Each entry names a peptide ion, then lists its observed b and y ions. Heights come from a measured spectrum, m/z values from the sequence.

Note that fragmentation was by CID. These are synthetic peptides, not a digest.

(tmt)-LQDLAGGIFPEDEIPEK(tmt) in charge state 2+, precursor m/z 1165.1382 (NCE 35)
343.25 = 2 = b1
376.28 = 16 = y1
471.31 = 7 = b2
505.32 = 3 = y2
586.34 = 49 = b3
602.37 = 100 = y3
699.42 = 15 = b4
715.46 = 15 = y4
770.46 = 22 = b5
827.48 = 15 = b6
844.50 = 34 = y5
884.50 = 22 = b7
959.52 = 8 = y6
997.59 = 46 = b8
1088.57 = 4 = y7
1144.66 = 48 = b9
1185.62 = 38 = y8
1241.71 = 1 = b10
1332.69 = 30 = y9
1370.75 = 6 = b11
1445.77 = 5 = y10
1485.78 = 28 = b12
1502.79 = 9 = y11
1559.82 = 17 = y12
1614.82 = 17 = b13
1630.85 = 11 = y13
1727.91 = 41 = b14
1743.94 = 18 = y14
1858.96 = 3 = y15
1954.00 = 6 = b16
1987.02 = 2 = y16

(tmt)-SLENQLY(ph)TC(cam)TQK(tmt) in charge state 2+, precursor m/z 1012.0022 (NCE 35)
317.20 = 7 = b1
376.28 = 45 = y1
430.29 = 11 = b2
504.33 = 26 = y2
555.25 = 2 = y6++
559.33 = 38 = b3
605.38 = 19 = y3
611.79 = 2 = y7++
673.37 = 33 = b4
675.82 = 6 = y8++
732.84 = 11 = y9++
765.41 = 23 = y4
797.36 = 1 = y10++
801.43 = 58 = b5
853.90 = 9 = y11++
866.46 = 49 = y5
914.51 = 100 = b6
1109.49 = 41 = y6
1157.54 = 27 = b7
1222.57 = 52 = y7
1258.59 = 9 = b8
1418.62 = 9 = b9
1464.68 = 33 = y9
1519.67 = 10 = b10
1593.72 = 3 = y10
1647.73 = 29 = b11
1706.80 = 5 = y11

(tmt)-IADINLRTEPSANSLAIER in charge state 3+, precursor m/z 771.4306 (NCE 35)
343.25 = 5 = b1
414.29 = 4 = b2
488.28 = 2 = y4
513.32 = 5 = b7++
529.32 = 43 = b3
563.84 = 2 = b8++
593.81 = 2 = y11++
601.37 = 2 = y5
628.36 = 39 = b9++
642.40 = 5 = b4
688.40 = 2 = y6
720.41 = 2 = b11++
756.45 = 11 = b5
802.44 = 2 = y7
812.95 = 6 = b13++
835.94 = 1 = y15++
856.46 = 11 = b14++
869.53 = 3 = b6
873.48 = 2 = y8
892.49 = 100 = y16++
913.00 = 5 = b15++
948.52 = 26 = b16++
950.00 = 7 = y17++
960.51 = 2 = y9
985.52 = 20 = y18++
1005.07 = 9 = b17++
1057.56 = 38 = y10
1069.59 = 24 = b18++
1186.61 = 2 = y11
1287.65 = 5 = y12

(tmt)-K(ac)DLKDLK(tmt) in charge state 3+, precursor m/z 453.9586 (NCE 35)
200.64 = 4 = b1++
258.15 = 1 = b2++
366.74 = 8 = y4++
376.28 = 83 = y1
378.74 = 63 = b4++
400.28 = 6 = b1
423.29 = 57 = y5++
436.26 = 69 = b5++
489.36 = 64 = y2
492.80 = 24 = b6++
515.30 = 46 = b2
604.39 = 100 = y3
628.39 = 14 = b3
756.48 = 5 = b4
871.51 = 2 = b5

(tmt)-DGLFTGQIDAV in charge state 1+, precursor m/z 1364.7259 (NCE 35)
402.22 = 3 = b2
515.30 = 12 = b3
662.37 = 20 = b4
763.42 = 16 = b5
820.44 = 11 = b6
948.50 = 59 = b7
1020.54 = 2 = y10
1061.58 = 32 = b8
1176.61 = 100 = b9
1247.65 = 38 = b10

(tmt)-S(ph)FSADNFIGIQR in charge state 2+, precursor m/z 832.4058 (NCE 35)
303.18 = 4 = y2
397.17 = 9 = b1
416.26 = 2 = y3
473.28 = 47 = y4
517.27 = 1 = y9++
544.24 = 2 = b2
586.37 = 11 = y5
631.27 = 3 = b3
702.31 = 4 = b4
733.44 = 11 = y6
817.33 = 36 = b5
847.48 = 100 = y7
931.38 = 7 = b6
962.51 = 17 = y8
1033.54 = 18 = y9
1078.44 = 8 = b7
1120.57 = 17 = y10
1191.53 = 18 = b8
1248.55 = 3 = b9
1267.64 = 26 = y11
1361.63 = 7 = b10
1489.69 = 6 = b11

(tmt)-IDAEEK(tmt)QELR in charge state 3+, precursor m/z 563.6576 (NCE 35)
175.12 = 5 = y1
288.20 = 44 = y2
343.25 = 3 = b1
451.78 = 19 = y5++
458.28 = 32 = b2
516.31 = 20 = y6++
529.32 = 4 = b3
545.30 = 3 = y4
572.83 = 7 = b6++
580.83 = 2 = y7++
616.35 = 58 = y8++
636.86 = 13 = b7++
658.36 = 10 = b4
673.86 = 11 = y9++
701.38 = 100 = b8++
757.93 = 23 = b9++
787.40 = 8 = b5

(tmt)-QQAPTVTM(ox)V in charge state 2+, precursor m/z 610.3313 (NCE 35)
265.12 = 14 = y2
358.23 = 2 = b1
366.17 = 56 = y3
465.24 = 9 = y4
486.29 = 7 = b2
557.32 = 54 = b3
566.29 = 2 = y5
663.34 = 49 = y6
734.38 = 5 = y7
755.42 = 14 = b5
854.49 = 100 = b6
955.54 = 30 = b7

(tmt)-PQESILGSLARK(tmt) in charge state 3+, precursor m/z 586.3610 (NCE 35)
188.64 = 7 = y1++
327.22 = 13 = b1
358.75 = 7 = y4++
376.28 = 100 = y1
430.78 = 13 = y6++
455.28 = 40 = b2
487.32 = 20 = y7++
532.38 = 13 = y2
543.86 = 27 = y8++
603.41 = 7 = y3
651.90 = 40 = y10++
671.36 = 40 = b4
691.40 = 67 = b11++
715.93 = 20 = y11++
716.50 = 20 = y4
784.44 = 80 = b5
803.53 = 40 = y5
860.55 = 27 = y6
897.52 = 33 = b6
954.55 = 13 = b7
973.64 = 13 = y7
1041.58 = 20 = b8

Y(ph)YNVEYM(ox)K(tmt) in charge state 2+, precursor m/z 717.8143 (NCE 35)
376.28 = 30 = y1
407.10 = 6 = b2
408.21 = 2 = y4++
457.75 = 2 = y5++
514.77 = 10 = y6++
521.14 = 5 = b3
523.31 = 21 = y2
620.21 = 38 = b4
686.37 = 100 = y3
749.25 = 19 = b5
815.42 = 50 = y4
912.32 = 9 = b6
914.49 = 11 = y5
1028.53 = 5 = y6
1059.35 = 11 = b7

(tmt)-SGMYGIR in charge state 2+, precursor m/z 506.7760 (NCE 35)
175.12 = 30 = y1
288.20 = 2 = y2
317.20 = 7 = b1
345.22 = 4 = y3
374.22 = 11 = b2
639.33 = 3 = y5
668.33 = 30 = b4
696.35 = 17 = y6
725.35 = 100 = b5
838.43 = 56 = b6

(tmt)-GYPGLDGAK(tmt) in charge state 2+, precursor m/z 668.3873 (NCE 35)
287.19 = 16 = b1
376.28 = 11 = y1
443.76 = 4 = y7++
447.31 = 2 = y2
450.26 = 55 = b2
504.33 = 100 = y3
525.30 = 3 = y8++
547.31 = 1 = b3
604.33 = 15 = b4
619.36 = 11 = y4
717.41 = 6 = b5
732.45 = 3 = y5
789.47 = 5 = y6
832.44 = 80 = b6
886.52 = 74 = y7
889.46 = 2 = b7
960.50 = 5 = b8
1049.58 = 4 = y8

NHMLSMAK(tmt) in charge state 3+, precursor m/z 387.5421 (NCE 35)
224.16 = 40 = y2++
248.62 = 6 = b4++
289.68 = 20 = y3++
292.14 = 5 = b5++
333.20 = 6 = y4++
357.66 = 13 = b6++
376.28 = 100 = y1
393.18 = 26 = b7++
447.31 = 64 = y2
496.23 = 6 = b4
523.79 = 1 = y7++
578.35 = 2 = y3
583.27 = 22 = b5
714.31 = 19 = b6